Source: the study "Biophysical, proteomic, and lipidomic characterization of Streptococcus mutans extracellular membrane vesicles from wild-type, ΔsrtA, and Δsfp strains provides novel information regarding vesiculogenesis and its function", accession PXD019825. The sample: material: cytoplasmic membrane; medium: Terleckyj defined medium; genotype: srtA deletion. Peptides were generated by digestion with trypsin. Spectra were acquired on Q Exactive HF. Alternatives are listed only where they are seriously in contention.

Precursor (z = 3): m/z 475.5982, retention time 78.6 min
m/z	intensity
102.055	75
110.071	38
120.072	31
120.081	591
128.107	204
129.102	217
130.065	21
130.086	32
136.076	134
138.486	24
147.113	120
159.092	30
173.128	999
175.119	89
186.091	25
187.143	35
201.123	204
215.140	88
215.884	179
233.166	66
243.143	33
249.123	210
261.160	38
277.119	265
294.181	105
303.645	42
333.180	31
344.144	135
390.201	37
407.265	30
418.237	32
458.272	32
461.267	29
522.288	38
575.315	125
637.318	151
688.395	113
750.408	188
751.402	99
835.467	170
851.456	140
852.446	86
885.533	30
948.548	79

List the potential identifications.
SIFEIFINKGEK
Confidence: very strong
Not ruled out: none in contention

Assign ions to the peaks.
102.055 immonium E, 120.081 immonium F, 129.102 y1-H2O, 130.086 y1-NH3, 147.113 y1, 173.128 a2, 201.123 b2, 233.166 int IF-CO, 243.143 int NK, 249.123 int FE-CO, 261.160 int IF, 277.119 int FE, 333.180 y3, 390.201 int IFE, 418.237 y7 2+, 461.267 y4, 575.315 y5, 688.395 y6, 835.467 y7, 948.548 y8

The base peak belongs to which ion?
The ion a2 accounts for m/z 173.128: the first 2 residues (SI), charge 1+, minus CO.

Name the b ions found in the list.
b2.